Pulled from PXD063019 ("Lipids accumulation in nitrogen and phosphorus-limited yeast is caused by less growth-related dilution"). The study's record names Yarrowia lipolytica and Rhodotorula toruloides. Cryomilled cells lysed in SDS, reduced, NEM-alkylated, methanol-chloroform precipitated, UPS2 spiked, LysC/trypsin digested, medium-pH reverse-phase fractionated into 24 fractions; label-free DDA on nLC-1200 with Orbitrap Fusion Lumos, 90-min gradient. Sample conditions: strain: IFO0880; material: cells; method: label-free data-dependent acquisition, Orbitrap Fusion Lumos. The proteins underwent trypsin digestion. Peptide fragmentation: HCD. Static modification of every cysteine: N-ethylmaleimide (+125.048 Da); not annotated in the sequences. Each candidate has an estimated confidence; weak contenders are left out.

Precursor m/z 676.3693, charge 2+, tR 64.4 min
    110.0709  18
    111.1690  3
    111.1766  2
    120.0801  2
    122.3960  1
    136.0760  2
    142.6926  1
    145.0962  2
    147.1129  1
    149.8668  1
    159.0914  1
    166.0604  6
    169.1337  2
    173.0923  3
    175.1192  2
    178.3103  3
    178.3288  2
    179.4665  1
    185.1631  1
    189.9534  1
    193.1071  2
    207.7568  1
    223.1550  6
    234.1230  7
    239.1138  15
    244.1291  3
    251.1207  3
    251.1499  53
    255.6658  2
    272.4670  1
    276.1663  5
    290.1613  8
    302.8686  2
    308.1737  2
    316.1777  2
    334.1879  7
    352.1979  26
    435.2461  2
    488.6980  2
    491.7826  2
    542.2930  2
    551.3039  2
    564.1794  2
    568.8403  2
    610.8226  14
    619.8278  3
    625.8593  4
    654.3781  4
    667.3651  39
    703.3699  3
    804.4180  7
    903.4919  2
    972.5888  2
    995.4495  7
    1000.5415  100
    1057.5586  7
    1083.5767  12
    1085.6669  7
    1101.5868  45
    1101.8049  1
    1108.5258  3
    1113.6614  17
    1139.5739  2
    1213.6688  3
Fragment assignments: 175.12 = y1 | 276.17 = y2 | 703.37 = y6 | 804.42 = y7 | 903.49 = y8 | 1000.54 = y9 | 1101.59 = y10 | 551.30 = y10++ | 619.83 = y11++ | 251.15 = b2 | 352.20 = b3 | 1083.58 = y10-H2O | 542.29 = y10-H2O++ | 610.82 = y11-H2O++ | 334.19 = b3-H2O | 316.18 = b6-H2O++ | 223.16 = a2 | 667.37 = parent-H2O++ | 239.11 = internal HT | 110.07 = H immonium
ID: LHTPVTLANETR
P(correct): 0.99
Also possible: none
Modifications: none
Calculated mass: 1350.7256 Da
Cleavages seen: 8 of 11
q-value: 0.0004
Observed mass: 1350.724 Da
Specificity: one end was not made by the enzyme
Residues whose order the peaks leave open: L7-E10